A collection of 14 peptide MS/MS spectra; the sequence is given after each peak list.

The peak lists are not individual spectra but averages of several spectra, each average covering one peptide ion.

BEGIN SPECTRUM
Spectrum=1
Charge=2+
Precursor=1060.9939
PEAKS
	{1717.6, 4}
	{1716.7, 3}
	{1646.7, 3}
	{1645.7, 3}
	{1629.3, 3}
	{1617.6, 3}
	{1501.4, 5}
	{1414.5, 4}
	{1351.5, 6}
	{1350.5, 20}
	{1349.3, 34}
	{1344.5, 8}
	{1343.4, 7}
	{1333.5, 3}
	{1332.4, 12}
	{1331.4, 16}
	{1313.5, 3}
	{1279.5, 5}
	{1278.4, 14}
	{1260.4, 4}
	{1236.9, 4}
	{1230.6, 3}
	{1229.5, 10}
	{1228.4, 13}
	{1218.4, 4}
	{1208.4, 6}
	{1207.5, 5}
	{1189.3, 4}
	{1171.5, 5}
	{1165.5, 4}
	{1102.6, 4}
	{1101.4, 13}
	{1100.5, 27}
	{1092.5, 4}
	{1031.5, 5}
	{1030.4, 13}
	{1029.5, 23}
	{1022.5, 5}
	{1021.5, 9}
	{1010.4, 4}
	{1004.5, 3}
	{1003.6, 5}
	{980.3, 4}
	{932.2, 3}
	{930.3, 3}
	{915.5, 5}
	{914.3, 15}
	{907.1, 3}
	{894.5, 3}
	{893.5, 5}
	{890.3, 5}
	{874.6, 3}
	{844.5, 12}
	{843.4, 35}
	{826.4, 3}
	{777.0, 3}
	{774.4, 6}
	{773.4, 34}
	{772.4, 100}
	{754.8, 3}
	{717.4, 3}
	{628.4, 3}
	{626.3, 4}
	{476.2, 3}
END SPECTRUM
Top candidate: IMIFDSADGAADAAPAQAEEK, probability 99%
Modified residues: none | Chemical formula: C90H141N23O34S | Taxon: Escherichia coli
Peaks accounted for: 476.2 = y4, 772.4 = y7, 843.4 = y8, 914.3 = y9, 1029.5 = y10, 1100.5 = y11, 1171.5 = y12, 1228.4 = y13, 1414.5 = y15, 893.5 = b8, 1021.5 = b10, 1092.5 = b11, 1207.5 = b12, 1278.4 = b13, 1349.3 = b14, 1645.7 = b17, 1716.7 = b18, 826.4 = y8-NH3, 1260.4 = b13-H2O, 1331.4 = b14-H2O, 773.4 = y7 13C, 844.5 = y8 13C, 894.5 = b8 13C, 1022.5 = b10 13C, 1030.4 = y10 13C, 1101.4 = y11 13C, 1229.5 = y13 13C, 1279.5 = b13 13C, 1332.4 = b14-H2O 13C, 1350.5 = b14 13C, 1646.7 = b17 13C

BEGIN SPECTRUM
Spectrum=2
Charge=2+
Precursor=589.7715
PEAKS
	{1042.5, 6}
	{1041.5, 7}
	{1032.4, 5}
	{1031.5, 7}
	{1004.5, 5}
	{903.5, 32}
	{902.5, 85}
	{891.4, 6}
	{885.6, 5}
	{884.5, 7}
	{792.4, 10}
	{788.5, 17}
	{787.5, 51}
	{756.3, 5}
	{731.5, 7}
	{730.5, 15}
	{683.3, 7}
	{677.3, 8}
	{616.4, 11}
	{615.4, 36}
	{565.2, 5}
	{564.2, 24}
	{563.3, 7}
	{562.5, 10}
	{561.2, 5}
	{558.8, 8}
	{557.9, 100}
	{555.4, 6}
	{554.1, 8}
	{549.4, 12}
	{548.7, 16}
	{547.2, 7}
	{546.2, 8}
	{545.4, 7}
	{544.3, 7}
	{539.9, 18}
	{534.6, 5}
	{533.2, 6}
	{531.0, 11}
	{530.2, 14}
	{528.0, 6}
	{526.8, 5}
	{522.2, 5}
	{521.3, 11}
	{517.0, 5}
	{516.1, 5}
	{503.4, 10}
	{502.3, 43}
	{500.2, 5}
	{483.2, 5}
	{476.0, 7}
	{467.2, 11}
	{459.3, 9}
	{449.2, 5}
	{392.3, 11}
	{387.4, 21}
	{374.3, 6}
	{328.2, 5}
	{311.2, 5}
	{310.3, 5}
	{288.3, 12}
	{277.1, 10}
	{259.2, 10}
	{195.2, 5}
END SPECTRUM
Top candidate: M[Oxidation]EDGDLDVLR, probability 99%
Modified residues: oxidation on M1 | Chemical formula: C47H79N13O20S | Taxon: Escherichia coli
Peaks accounted for: 288.3 = y2, 387.4 = y3, 502.3 = y4, 615.4 = y5, 730.5 = y6, 787.5 = y7, 902.5 = y8, 1031.5 = y9, 277.1 = b2, 392.3 = b3, 449.2 = b4, 564.2 = b5, 677.3 = b6, 792.4 = b7, 891.4 = b8, 1004.5 = b9, 884.5 = y8-H2O, 259.2 = b2-H2O, 374.3 = b3-H2O, 546.2 = b5-H2O, 503.4 = y4 13C, 565.2 = b5 13C, 616.4 = y5 13C, 731.5 = y6 13C, 788.5 = y7 13C, 885.6 = y8-H2O 13C, 903.5 = y8 13C, 1032.4 = y9 13C

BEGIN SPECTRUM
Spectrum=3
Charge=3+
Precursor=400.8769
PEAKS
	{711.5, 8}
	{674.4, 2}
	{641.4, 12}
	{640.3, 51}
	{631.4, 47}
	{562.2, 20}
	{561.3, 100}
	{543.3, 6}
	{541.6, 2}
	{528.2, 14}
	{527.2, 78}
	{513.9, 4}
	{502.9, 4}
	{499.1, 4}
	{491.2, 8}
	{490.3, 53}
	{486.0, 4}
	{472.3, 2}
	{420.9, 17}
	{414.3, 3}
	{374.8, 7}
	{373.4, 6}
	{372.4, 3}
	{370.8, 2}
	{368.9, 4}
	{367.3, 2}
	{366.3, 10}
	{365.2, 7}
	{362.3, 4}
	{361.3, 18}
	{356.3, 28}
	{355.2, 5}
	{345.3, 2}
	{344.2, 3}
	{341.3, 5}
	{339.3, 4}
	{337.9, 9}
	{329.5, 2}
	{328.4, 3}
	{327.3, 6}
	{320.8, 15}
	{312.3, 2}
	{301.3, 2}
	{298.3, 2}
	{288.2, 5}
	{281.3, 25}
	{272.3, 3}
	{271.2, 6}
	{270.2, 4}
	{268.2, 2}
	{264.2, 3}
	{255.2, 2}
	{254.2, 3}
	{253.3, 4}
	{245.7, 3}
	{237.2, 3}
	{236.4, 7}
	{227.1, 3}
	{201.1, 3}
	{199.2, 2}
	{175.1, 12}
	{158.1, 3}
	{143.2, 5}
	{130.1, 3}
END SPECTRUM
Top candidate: HELFIAEWR, probability 99%
Modified residues: none | Chemical formula: C57H81N15O14 | Taxon: Escherichia coli
Peaks accounted for: 175.1 = y1, 361.3 = y2, 490.3 = y3, 561.3 = y4, 281.3 = y4++, 674.4 = y5, 337.9 = y5++, 527.2 = b4, 640.3 = b5, 320.8 = b5++, 711.5 = b6, 356.3 = b6++, 420.9 = b7++, 491.2 = y3 13C, 528.2 = b4 13C, 562.2 = y4 13C, 641.4 = b5 13C

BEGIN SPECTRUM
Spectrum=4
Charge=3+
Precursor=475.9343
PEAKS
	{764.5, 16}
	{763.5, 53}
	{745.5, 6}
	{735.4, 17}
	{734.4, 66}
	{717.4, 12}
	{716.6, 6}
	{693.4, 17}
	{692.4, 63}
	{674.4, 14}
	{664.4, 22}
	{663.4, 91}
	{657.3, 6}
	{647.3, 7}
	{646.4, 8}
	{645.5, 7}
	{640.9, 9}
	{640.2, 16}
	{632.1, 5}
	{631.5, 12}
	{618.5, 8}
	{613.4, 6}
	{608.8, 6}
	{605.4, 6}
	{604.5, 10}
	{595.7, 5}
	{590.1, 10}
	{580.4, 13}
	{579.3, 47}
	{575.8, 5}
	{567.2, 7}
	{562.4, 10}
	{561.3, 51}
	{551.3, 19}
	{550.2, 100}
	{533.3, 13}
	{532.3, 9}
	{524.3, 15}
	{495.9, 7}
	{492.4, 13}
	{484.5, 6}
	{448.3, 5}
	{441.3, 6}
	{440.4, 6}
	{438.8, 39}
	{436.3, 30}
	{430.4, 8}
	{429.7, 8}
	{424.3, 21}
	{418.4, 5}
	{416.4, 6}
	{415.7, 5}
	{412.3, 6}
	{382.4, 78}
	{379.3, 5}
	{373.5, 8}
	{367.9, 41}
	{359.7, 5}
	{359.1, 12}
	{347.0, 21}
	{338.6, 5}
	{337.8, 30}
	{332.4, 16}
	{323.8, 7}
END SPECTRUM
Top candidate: HQLLSIALNGMTK, probability 99%
Modified residues: none | Chemical formula: C62H108N18O18S | Taxon: Escherichia coli
Peaks accounted for: 436.3 = y4, 550.2 = y5, 663.4 = y6, 332.4 = y6++, 734.4 = y7, 367.9 = y7++, 424.3 = y8++, 492.4 = b4, 579.3 = b5, 692.4 = b6, 347.0 = b6++, 763.5 = b7, 382.4 = b7++, 438.8 = b8++, 495.9 = b9++, 590.1 = b11++, 532.3 = y5-H2O, 533.3 = y5-NH3, 646.4 = y6-NH3, 717.4 = y7-NH3, 561.3 = b5-H2O, 674.4 = b6-H2O, 745.5 = b7-H2O, 631.5 = b12-H2O++, 524.3 = y10++ or b10++, 551.3 = y5 13C, 562.4 = b5-H2O 13C, 580.4 = b5 13C, 664.4 = y6 13C, 693.4 = b6 13C, 735.4 = y7 13C, 764.5 = b7 13C

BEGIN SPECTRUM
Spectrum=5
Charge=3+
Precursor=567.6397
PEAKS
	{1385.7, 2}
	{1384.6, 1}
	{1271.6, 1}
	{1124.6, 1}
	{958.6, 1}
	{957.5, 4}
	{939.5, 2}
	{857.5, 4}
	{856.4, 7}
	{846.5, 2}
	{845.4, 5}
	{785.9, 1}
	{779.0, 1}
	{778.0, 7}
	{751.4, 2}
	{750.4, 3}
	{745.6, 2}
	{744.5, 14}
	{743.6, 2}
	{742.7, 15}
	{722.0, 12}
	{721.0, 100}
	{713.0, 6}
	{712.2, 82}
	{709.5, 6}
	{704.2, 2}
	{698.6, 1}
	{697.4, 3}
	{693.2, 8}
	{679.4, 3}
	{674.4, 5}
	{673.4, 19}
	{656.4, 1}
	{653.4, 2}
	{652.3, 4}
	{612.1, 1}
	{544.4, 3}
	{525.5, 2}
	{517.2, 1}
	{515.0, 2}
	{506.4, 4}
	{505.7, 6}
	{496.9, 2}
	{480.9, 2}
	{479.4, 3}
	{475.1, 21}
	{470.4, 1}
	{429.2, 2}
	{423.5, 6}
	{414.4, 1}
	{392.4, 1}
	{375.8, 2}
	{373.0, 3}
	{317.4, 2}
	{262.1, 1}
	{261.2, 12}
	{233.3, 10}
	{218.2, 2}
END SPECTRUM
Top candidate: LFPFFGFTAENIVAK, probability 99%
Modified residues: none | Chemical formula: C85H121N17O20 | Taxon: Escherichia coli
Peaks accounted for: 317.4 = y3, 544.4 = y5, 673.4 = y6, 744.5 = y7, 373.0 = y7++, 845.4 = y8, 423.5 = y8++, 496.9 = y9++, 525.5 = y10++, 721.0 = y13++, 261.2 = b2, 652.3 = b5, 709.5 = b6, 856.4 = b7, 957.5 = b8, 479.4 = b8++, 515.0 = b9++, 1271.6 = b11, 693.2 = b12++, 742.7 = b13++, 778.0 = b14++, 712.2 = y13-H2O++, 505.7 = b9-H2O++, 233.3 = a2, 653.4 = b5 13C, 674.4 = y6 13C, 745.6 = y7 13C, 846.5 = y8 13C, 857.5 = b7 13C, 958.6 = b8 13C

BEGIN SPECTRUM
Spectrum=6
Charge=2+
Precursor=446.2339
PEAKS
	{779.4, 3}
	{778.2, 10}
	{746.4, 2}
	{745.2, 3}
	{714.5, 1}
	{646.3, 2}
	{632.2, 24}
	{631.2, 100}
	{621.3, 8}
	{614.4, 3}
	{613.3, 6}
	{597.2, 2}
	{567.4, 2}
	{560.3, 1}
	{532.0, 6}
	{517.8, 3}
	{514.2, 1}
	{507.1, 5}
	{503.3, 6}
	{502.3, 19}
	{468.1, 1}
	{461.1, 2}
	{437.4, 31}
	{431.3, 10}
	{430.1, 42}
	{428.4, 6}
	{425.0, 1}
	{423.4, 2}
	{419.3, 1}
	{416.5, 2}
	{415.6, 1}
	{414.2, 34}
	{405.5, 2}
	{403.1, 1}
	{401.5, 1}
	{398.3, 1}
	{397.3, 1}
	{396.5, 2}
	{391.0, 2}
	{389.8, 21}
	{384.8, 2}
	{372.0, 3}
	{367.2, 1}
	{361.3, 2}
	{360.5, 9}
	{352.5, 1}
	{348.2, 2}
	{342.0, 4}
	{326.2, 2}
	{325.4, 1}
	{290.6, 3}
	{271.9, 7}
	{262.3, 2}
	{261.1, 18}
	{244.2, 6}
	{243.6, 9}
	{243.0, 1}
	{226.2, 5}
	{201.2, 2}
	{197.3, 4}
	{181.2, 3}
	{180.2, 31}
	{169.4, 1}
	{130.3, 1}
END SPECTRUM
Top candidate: LM[Oxidation]EAAVNK, probability 99%
Modified residues: oxidation on M2 | Chemical formula: C37H66N10O13S | Taxon: Escherichia coli
Peaks accounted for: 502.3 = y5, 778.2 = y7, 532.0 = b5, 745.2 = b7, 414.2 = y4-NH3, 372.0 = b3-H2O, 261.1 = y2 or b2, 389.8 = y7++ or b3, 631.2 = y6 or b6, 437.4 = parent-H2O++, 503.3 = y5 13C

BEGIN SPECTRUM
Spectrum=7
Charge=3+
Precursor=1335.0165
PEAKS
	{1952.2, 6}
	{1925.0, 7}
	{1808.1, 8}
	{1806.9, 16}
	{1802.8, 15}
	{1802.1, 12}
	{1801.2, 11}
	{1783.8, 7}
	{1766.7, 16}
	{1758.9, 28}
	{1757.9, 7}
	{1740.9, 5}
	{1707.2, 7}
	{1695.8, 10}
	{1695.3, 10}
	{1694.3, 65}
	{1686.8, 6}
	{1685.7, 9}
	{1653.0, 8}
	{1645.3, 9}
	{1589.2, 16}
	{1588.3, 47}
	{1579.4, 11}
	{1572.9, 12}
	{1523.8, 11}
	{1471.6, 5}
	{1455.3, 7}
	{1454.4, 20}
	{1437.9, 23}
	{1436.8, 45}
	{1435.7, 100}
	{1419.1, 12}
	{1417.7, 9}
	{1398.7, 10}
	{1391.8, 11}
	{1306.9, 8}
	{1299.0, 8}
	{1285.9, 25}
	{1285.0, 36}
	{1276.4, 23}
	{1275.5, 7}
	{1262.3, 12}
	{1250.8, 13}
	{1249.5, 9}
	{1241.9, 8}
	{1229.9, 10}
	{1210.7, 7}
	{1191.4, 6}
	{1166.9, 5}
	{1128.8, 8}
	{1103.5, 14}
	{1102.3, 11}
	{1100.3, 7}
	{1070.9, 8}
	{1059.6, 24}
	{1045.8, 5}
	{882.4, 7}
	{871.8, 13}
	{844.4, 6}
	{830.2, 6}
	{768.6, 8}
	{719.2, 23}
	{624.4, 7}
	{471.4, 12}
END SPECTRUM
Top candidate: LFNNKPDEHLDYSNIPTVVFSHPPIGTVGLTEPQAR, probability 90%
Modified residues: none | Chemical formula: C181H276N48O55 | Taxon: Escherichia coli
Peaks accounted for: 471.4 = y4, 1128.8 = y11, 1241.9 = y12, 1435.7 = y14, 1572.9 = y15, 1806.9 = y17, 1102.3 = y21++, 1398.7 = y26++, 1588.3 = y29++, 1645.3 = y30++, 1694.3 = y31++, 844.4 = b14++, 1285.0 = b22++, 1417.7 = y14-H2O, 1783.8 = b15-NH3, 1436.8 = y14 13C, 1808.1 = y17 13C

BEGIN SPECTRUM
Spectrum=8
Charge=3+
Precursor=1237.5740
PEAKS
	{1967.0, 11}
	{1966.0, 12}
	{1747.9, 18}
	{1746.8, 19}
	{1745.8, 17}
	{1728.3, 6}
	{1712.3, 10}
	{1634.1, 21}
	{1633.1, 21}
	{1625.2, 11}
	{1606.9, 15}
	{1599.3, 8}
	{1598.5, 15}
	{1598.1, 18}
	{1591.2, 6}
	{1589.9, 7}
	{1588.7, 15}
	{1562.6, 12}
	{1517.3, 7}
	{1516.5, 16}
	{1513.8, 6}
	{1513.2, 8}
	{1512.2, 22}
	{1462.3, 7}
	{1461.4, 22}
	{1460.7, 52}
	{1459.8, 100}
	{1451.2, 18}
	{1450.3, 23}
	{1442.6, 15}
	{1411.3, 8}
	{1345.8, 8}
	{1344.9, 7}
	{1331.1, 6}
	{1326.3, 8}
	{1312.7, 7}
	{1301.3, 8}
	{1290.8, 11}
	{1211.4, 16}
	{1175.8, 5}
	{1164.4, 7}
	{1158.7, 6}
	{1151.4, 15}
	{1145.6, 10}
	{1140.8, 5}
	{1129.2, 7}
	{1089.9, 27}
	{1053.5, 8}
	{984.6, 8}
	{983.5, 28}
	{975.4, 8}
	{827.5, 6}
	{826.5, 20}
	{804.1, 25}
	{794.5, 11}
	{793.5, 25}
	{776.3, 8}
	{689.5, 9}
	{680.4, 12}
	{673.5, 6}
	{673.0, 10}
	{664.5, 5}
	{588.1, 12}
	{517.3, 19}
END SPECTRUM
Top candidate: IFANPHLPGIDDYYEPFDFDYQNLHTAPEGSK, probability 99%
Modified residues: none | Chemical formula: C172H236N40O53 | Taxon: Escherichia coli
Peaks accounted for: 517.3 = y5, 689.5 = y7, 826.5 = y8, 1344.9 = y12, 673.0 = y12++, 1606.9 = y14, 804.1 = y14++, 1966.0 = y17, 983.5 = y17++, 1211.4 = y20++, 1326.3 = y22++, 1411.3 = y24++, 1516.5 = y26++, 680.4 = b6, 793.5 = b7, 1175.8 = b11, 1290.8 = b12, 1745.8 = b15, 1562.6 = b26++, 1598.1 = b27++, 1158.7 = b11-NH3, 1459.8 = y13 or y25++, 794.5 = b7 13C, 827.5 = y8 13C, 1746.8 = b15 13C, 1967.0 = y17 13C

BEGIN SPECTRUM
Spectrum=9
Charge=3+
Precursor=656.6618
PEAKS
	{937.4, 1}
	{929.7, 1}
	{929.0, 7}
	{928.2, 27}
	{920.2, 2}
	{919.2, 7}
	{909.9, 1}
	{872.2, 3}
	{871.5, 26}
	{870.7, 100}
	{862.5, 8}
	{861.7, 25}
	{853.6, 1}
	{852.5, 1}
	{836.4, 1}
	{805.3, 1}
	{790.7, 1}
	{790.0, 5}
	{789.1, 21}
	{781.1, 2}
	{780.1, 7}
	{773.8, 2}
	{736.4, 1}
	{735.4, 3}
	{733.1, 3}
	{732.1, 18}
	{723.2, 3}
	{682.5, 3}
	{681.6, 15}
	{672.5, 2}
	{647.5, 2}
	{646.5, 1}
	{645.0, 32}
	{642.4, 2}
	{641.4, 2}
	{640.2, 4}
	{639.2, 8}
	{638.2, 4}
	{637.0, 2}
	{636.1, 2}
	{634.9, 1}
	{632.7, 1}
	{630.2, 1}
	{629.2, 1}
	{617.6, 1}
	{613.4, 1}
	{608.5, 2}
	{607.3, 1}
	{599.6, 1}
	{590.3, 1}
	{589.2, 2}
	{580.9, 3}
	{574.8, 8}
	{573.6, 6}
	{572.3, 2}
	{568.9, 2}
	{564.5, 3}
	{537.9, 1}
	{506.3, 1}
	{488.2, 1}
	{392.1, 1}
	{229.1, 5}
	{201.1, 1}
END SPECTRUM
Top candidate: IDYNTSEAHTTYGVIGVK, probability 99%
Modified residues: none | Chemical formula: C87H134N22O30 | Taxon: Escherichia coli
Peaks accounted for: 735.4 = y7, 573.6 = y11++, 681.6 = y13++, 732.1 = y14++, 789.1 = y15++, 870.7 = y16++, 928.2 = y17++, 229.1 = b2, 564.5 = y11-H2O++, 672.5 = y13-H2O++, 574.8 = y16-H2O+++, 861.7 = y16-H2O++ or b16++, 736.4 = y7 13C

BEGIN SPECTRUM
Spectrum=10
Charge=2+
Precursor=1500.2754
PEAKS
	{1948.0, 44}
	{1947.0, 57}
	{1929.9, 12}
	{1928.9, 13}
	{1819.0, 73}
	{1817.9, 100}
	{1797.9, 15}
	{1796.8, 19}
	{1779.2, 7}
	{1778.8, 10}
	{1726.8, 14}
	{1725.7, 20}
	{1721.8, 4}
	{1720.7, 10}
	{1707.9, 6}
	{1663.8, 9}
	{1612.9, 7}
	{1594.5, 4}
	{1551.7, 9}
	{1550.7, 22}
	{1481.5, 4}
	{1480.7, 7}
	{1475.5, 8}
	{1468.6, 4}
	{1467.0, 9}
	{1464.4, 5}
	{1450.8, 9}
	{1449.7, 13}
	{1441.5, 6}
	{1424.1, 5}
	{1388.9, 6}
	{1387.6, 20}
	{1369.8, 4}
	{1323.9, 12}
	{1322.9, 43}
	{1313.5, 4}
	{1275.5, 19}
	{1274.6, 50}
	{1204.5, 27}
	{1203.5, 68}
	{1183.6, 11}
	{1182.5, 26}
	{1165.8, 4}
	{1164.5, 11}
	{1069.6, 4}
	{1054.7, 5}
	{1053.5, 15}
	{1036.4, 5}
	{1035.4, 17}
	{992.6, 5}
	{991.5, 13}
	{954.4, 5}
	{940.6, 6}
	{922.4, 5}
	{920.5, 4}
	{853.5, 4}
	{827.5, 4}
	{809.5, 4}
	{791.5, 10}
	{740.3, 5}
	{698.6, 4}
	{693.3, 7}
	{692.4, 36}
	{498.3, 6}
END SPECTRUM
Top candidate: ILEPGMVLTVEPGLYIAPDAEVPEQYR, probability 99%
Modified residues: none | Chemical formula: C137H215N31O42S | Taxon: Escherichia coli
Peaks accounted for: 692.4 = y5, 791.5 = y6, 920.5 = y7, 991.5 = y8, 1203.5 = y10, 1274.6 = y11, 1387.6 = y12, 1550.7 = y13, 1663.8 = y14, 1720.7 = y15, 1817.9 = y16, 1947.0 = y17, 1322.9 = y24++, 740.3 = b7, 853.5 = b8, 954.4 = b9, 1053.5 = b10, 1182.5 = b11, 1449.7 = b14, 1612.9 = b15, 1725.7 = b16, 1796.8 = b17, 1369.8 = y12-H2O, 1928.9 = y17-H2O, 1035.4 = b10-H2O, 1164.5 = b11-H2O, 1707.9 = b16-H2O, 1778.8 = b17-H2O, 693.3 = y5 13C, 992.6 = y8 13C, 1036.4 = b10-H2O 13C, 1054.7 = b10 13C, 1183.6 = b11 13C, 1204.5 = y10 13C, 1275.5 = y11 13C, 1450.8 = b14 13C, 1551.7 = y13 13C, 1721.8 = y15 13C, 1726.8 = b16 13C, 1797.9 = b17 13C, 1819.0 = y16 13C, 1929.9 = y17-H2O 13C, 1948.0 = y17 13C

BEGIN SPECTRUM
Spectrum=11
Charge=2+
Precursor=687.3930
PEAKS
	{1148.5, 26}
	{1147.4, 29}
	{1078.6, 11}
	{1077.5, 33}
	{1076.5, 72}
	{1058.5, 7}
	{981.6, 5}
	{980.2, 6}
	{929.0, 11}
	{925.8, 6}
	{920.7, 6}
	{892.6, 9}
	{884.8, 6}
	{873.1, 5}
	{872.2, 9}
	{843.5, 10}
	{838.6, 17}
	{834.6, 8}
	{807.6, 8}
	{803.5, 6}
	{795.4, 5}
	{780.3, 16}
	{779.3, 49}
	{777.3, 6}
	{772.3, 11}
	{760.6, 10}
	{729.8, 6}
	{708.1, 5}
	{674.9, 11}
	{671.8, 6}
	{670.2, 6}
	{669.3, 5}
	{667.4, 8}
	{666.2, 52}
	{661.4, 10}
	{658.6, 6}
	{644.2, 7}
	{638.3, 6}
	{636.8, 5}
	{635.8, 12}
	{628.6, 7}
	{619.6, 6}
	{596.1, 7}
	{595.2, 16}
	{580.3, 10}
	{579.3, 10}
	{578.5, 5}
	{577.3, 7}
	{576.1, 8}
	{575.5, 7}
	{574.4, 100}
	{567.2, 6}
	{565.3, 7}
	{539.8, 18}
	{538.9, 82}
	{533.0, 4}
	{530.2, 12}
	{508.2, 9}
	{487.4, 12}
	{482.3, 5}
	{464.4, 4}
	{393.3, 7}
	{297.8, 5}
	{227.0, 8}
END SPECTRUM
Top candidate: LIAPSILSADFAR, probability 99%
Modified residues: none | Chemical formula: C63H104N16O18 | Taxon: Escherichia coli
Peaks accounted for: 508.2 = y4, 579.3 = y5, 666.2 = y6, 779.3 = y7, 1076.5 = y10, 538.9 = y10++, 1147.4 = y11, 574.4 = y11++, 227.0 = b2, 482.3 = b5, 595.2 = b6, 795.4 = b8, 981.6 = b10, 1058.5 = y10-H2O, 777.3 = b8-H2O, 596.1 = b6 13C, 780.3 = y7 13C, 1077.5 = y10 13C, 1148.5 = y11 13C

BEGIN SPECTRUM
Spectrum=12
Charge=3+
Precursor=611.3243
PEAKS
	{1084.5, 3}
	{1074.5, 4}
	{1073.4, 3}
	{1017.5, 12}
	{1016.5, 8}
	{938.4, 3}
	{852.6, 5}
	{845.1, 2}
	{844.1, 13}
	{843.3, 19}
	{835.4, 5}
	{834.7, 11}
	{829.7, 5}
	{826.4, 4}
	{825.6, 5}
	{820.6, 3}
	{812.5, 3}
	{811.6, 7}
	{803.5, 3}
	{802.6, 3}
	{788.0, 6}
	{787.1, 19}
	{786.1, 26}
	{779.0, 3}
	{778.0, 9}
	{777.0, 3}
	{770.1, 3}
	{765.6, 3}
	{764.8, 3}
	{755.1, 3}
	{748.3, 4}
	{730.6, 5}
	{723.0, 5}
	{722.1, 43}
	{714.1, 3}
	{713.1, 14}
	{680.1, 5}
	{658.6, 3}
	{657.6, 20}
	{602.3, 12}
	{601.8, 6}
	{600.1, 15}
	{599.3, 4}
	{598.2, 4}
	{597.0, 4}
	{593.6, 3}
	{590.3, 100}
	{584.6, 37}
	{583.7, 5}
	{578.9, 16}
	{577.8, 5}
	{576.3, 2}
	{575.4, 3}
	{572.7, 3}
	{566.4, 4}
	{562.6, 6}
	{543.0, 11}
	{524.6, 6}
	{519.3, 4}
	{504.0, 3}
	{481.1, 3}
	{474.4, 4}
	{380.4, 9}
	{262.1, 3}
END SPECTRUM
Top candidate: M[Oxidation]NKETQPIDRETLLK, probability 99%
Modified residues: oxidation on M1 | Chemical formula: C77H134N22O27S | Taxon: Escherichia coli
Peaks accounted for: 474.4 = y4, 380.4 = y6++, 1084.5 = y9, 543.0 = y9++, 657.6 = y11++, 722.1 = y12++, 786.1 = y13++, 262.1 = b2, 519.3 = b4, 748.3 = b6, 1073.4 = b9, 713.1 = y12-H2O++, 602.3 = b5-H2O, 778.0 = b13-H2O++, 843.3 = y14++ or b14++

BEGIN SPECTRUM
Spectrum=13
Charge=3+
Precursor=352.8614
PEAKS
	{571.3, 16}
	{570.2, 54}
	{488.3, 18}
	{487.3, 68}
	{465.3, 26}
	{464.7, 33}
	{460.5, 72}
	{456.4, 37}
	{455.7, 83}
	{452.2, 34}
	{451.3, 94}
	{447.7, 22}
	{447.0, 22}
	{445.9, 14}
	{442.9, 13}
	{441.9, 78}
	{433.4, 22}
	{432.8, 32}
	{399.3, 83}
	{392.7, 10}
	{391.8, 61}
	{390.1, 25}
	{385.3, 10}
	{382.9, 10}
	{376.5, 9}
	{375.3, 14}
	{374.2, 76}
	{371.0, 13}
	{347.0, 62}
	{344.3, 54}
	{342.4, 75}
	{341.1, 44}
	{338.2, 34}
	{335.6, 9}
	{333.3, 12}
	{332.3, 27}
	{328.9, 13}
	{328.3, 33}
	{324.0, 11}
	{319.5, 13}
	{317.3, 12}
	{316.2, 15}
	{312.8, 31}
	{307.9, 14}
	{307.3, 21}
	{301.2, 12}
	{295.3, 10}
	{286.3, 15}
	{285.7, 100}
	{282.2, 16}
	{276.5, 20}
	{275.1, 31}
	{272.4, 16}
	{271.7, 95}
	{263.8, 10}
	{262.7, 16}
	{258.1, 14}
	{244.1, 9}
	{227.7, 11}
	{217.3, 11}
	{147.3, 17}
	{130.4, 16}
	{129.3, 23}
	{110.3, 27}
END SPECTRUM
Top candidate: HHTGHIGGIK, probability 99%
Modified residues: none | Chemical formula: C46H73N17O12 | Taxon: Escherichia coli
Peaks accounted for: 374.2 = y4, 487.3 = y5, 244.1 = y5++, 312.8 = y6++, 341.1 = y7++, 391.8 = y8++, 460.5 = y9++, 275.1 = b2, 217.3 = b4++, 570.2 = b5, 285.7 = b5++, 342.4 = b6++, 399.3 = b8++, 455.7 = b9++, 347.0 = parent-H2O+++, 375.3 = y4 13C, 488.3 = y5 13C, 571.3 = b5 13C

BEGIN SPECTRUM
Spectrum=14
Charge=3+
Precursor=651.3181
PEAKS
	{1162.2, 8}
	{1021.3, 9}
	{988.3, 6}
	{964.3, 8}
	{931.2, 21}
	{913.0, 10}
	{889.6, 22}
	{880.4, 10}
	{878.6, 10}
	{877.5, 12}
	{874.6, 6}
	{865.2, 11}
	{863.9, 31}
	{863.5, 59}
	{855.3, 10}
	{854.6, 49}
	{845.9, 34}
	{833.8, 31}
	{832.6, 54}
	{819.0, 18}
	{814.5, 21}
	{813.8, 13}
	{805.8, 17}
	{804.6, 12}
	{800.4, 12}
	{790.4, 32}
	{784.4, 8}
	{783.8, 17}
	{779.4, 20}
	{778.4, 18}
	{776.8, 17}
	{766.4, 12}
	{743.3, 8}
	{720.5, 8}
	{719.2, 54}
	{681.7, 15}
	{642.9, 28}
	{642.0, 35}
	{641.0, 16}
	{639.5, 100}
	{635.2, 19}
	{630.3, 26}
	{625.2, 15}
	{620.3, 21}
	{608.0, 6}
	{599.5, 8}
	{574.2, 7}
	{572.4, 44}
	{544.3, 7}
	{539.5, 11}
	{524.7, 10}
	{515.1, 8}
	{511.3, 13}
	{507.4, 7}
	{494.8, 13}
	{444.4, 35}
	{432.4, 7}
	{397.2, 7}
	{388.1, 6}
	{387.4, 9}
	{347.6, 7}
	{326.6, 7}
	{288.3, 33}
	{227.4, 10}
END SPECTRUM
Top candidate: IIVAC[Carbamidomethyl]DAGMGSSAM[Oxidation]GAGVLR, probability 99%
Modified residues: carbamidomethylation on C5 and oxidation on M14 | Chemical formula: C79H138N24O27S3 | Taxon: Escherichia coli
Peaks accounted for: 288.3 = y2, 387.4 = y3, 444.4 = y4, 515.1 = y5, 572.4 = y6, 790.4 = y8, 877.5 = y9, 964.3 = y10, 511.3 = y11++, 641.0 = y14++, 778.4 = y16++, 813.8 = y17++, 863.5 = y18++, 397.2 = b4, 743.3 = b7, 800.4 = b8, 988.3 = b10, 494.8 = b10++, 783.8 = b17++, 832.6 = b18++, 889.6 = b19++, 880.4 = b19-H2O++, 719.2 = y7 or b15++

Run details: Sampled organism(s): Escherichia coli. Fragmentation | CID. The fragment scans are low resolution (about ±0.5 m/z).